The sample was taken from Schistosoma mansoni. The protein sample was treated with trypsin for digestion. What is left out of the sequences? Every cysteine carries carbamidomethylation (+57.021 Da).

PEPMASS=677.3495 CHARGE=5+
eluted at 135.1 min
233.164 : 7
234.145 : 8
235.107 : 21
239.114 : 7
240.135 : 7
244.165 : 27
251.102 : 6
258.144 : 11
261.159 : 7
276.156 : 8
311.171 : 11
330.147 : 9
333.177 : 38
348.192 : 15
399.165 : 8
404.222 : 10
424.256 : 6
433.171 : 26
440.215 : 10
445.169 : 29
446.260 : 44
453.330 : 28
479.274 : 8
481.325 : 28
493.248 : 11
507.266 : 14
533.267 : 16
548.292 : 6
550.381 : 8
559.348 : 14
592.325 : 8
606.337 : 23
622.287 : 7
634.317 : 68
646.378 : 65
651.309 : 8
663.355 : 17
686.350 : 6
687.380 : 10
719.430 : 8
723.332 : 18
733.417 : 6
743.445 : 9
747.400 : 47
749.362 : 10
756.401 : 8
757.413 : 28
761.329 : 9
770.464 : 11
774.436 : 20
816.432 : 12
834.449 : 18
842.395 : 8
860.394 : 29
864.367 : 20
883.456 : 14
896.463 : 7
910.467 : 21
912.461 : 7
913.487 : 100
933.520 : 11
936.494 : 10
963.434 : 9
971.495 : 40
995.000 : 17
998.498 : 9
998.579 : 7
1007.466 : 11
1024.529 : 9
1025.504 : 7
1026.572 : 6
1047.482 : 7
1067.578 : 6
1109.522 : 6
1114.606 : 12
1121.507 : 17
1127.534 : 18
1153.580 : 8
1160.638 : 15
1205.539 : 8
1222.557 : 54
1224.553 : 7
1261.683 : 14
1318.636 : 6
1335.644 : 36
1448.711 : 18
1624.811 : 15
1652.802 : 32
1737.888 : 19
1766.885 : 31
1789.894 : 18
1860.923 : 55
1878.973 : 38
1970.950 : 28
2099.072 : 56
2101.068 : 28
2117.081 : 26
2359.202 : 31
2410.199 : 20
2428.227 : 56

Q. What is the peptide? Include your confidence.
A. IAANHVLLNQHCSGHLIHTLESYQSLLGEK, probability 99%

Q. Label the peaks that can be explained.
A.
m/z 646.378: y6
m/z 2099.072: b19-H2O
m/z 2428.227: b22-H2O
m/z 446.260: y4
m/z 333.177: y3
m/z 1878.973: b17
m/z 1652.802: b15
m/z 2359.202: b21
m/z 757.413: y7-NH3
m/z 2117.081: b19
m/z 606.337: b6
m/z 774.436: y7
m/z 1624.811: a15
m/z 883.456: b16^2
m/z 559.348: y5
m/z 507.266: b5
m/z 258.144: y2-H2O
m/z 493.248: internal LNQH
m/z 749.362: b14-H2O^2
m/z 1024.529: y9
m/z 479.274: a5
m/z 1153.580: y10
m/z 276.156: y2
m/z 719.430: b7
m/z 686.350: b12^2
Looks chimeric with: RKPVPGYDISFLITNFHTEQMSK/4 at m/z 677.85, with y2 234.145, b4 481.325, y5 622.287, y6 723.332, y7 860.394, b8 913.487, y8 1007.466, b9 1026.572, y9 1121.507, y10 1222.557, y11 1335.644, y12 1448.711